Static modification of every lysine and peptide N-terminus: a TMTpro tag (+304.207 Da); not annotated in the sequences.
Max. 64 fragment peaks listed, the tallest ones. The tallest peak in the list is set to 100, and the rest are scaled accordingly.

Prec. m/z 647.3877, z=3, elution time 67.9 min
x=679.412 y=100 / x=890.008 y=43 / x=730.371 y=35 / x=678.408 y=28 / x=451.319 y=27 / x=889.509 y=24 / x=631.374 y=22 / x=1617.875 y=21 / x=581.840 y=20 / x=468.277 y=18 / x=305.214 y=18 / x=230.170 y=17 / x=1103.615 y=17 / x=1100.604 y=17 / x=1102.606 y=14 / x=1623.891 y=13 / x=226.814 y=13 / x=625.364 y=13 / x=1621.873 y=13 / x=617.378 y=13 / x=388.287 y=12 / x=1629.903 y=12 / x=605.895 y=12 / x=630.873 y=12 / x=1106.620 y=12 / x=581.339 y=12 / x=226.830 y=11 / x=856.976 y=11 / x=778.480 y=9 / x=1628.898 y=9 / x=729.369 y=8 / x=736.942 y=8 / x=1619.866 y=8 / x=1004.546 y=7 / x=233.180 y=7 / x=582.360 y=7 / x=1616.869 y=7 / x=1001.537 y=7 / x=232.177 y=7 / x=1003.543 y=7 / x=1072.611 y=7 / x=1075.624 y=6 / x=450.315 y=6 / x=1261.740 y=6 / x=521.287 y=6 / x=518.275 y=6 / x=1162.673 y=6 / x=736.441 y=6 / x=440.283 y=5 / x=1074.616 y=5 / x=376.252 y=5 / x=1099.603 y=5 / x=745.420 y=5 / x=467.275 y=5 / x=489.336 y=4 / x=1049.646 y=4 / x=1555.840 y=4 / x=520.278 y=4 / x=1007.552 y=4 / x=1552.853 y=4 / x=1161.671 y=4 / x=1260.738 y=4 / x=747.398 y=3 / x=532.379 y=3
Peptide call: YFDKVPMK - very strong, 99%
Modifications: only the fixed ones | Elemental formula: C73[13C]21H149N13[15N]6O21S | Calculated mass: 1939.1423 Da | Error: -0.5 ppm | Explained intensity: 38% | Order not shown by the fragments: F2-D3
Explained peaks: 305.214 (cleaved tag) | 440.283 (a1) | 451.319 (y1) | 468.277 (b1) | 581.840 (b4++) | 582.360 (y2) | 605.895 (y5++) | 631.374 (b5++) | 679.412 (y3) | 730.371 (b3) | 736.942 (y7++) | 745.420 (b7++) | 778.480 (y4) | 1162.673 (b4) | 1261.740 (b5)

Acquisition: Enzyme: trypsin. Spectrometer: Orbitrap Fusion Lumos.